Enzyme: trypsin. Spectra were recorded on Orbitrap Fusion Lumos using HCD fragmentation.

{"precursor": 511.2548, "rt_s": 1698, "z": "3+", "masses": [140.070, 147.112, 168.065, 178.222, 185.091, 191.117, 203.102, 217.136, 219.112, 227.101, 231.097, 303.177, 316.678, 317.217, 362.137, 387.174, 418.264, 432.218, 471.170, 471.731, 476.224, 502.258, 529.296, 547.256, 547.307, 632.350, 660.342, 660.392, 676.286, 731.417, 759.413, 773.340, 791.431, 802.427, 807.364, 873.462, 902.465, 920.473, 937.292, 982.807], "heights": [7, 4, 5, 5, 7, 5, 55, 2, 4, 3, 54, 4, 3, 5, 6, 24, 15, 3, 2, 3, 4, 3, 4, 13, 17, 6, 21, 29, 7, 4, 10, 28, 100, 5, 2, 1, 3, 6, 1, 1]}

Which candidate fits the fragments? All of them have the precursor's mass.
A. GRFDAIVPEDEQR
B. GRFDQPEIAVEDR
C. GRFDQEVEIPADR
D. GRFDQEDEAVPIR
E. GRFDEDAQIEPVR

GRFDAIVPEDEQR, candidate A.

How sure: 99%
Ions assigned:
| m/z | ion |
|---|---|
| 303.177 | y2 +QR |
| 432.218 | y3 +E |
| 676.286 | y5 +ED |
| 773.340 | y6 +P |
| 387.174 | y6(2+) |
| 476.224 | b4 |
| 547.256 | b5 +A |
| 660.342 | b6 +I |
| 759.413 | b7 +V |
| 632.350 | a6 |
| 731.417 | a7 |
| 471.170 | PEDE internal |
Further peaks fit a co-eluting peptide: TEMLETGLK (2+), giving y1 147.112, b2 231.097, y3 317.217, b3 362.137, y4 418.264, y5 547.307, y6 660.392, y7 791.431, y8 920.473